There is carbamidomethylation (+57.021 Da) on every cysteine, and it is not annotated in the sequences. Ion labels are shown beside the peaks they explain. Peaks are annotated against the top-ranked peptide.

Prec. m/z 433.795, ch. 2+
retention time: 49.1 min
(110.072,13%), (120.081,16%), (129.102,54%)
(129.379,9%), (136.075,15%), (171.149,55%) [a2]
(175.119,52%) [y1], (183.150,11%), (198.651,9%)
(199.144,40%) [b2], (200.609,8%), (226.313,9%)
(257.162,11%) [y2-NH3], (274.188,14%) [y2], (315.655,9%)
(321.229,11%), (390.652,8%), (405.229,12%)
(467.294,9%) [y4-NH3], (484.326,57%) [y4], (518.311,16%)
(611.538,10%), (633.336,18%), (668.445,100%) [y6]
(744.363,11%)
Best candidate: VVALPLVR
Est. probability: 98%
PTMs: none
Calculated monoisotopic mass: 865.5749 Da
Cleavages seen: 4 of 7
Protein's organism: Homo sapiens

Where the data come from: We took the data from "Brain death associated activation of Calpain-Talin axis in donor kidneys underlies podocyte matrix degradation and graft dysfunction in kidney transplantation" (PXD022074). Sample origin: Homo sapiens. The proteins had been digested by trypsin. Spectrometer: Q Exactive HF.